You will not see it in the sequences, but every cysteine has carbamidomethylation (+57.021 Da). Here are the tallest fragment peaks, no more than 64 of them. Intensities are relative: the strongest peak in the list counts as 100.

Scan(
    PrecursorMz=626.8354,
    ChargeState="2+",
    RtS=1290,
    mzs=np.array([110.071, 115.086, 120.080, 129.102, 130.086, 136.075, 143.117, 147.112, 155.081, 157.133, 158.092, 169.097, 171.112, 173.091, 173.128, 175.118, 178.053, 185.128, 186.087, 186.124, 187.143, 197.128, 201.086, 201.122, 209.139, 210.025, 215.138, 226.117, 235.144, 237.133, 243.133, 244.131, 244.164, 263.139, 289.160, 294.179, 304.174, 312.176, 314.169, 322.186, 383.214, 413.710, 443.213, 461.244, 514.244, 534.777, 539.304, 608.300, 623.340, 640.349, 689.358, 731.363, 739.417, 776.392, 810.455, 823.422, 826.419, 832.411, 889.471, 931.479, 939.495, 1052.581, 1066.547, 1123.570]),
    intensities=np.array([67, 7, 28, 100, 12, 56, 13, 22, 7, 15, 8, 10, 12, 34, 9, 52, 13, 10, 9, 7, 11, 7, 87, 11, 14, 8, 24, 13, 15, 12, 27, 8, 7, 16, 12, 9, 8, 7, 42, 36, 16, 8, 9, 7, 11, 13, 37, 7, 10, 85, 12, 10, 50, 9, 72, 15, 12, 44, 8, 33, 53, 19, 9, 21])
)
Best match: AELEAVTGVAHR, 99%
Theoretical neutral mass: 1251.6571 Da | Mass error: -0.7 ppm
Peaks accounted for: b2 201.086, y6 640.349, y8 810.455, immonium H 110.071, y9 939.495, y1 175.118, y7 739.417, b3 314.169, y5 539.304, a2 173.091, internal EL 243.133, internal EL-CO 215.138, y10 1052.581, y3 383.214, internal AV-CO 143.117, internal AV 171.112, b5 514.244, internal VT 201.122, b4 443.213, internal VT-CO 173.128, y1-NH3 158.092, y9-H2O²⁺ 461.244, y2 312.176

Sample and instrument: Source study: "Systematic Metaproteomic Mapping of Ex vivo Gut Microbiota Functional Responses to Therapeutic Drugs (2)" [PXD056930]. Recorded for this sample: organism: human gut metagenome; material: feces (ex vivo cultured gut microbiota). Proteins were proteolysed with trypsin. Instrument and fragmentation method: Orbitrap Exploris 480, HCD.